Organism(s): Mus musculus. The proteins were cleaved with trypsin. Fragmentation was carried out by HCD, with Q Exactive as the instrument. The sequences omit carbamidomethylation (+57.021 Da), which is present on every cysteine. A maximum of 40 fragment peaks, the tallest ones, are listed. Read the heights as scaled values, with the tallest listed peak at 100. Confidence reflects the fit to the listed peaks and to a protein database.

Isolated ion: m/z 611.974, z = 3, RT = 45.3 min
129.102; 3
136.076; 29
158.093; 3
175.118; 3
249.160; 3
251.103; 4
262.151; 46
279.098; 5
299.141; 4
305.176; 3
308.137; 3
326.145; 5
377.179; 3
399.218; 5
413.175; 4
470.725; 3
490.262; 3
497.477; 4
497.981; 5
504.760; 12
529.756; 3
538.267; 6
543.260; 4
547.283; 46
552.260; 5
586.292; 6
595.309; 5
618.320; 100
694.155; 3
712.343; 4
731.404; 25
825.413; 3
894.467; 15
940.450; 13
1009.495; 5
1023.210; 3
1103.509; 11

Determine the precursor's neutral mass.
Subtract 1.00728 from the m/z and multiply the result by 3: 1832.900 Da.

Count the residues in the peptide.
Peptide length = 16 residues.

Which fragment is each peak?
136.076: imm. Y | 158.093: y1-NH3 | 175.118: y1 | 251.103: internal DY-CO | 262.151: y2 | 279.098: internal DY | 308.137: b3-H2O | 326.145: b3 | 377.179: y3 | 413.175: b4 | 470.725: b8++ | 490.262: y4 | 543.260: b9-H2O++ | 547.283: y5 | 552.260: b9++ | 618.320: y6 | 712.343: b6 | 731.404: y7 | 825.413: b7 | 894.467: y8 | 940.450: b8 | 1009.495: y9 | 1103.509: b9

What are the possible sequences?
STHSGK[GG]IDYIAGLDSR
Confidence: 0.99
Next best: -

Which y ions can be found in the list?
y1, y2, y3, y4, y5, y6, y7, y8 and y9.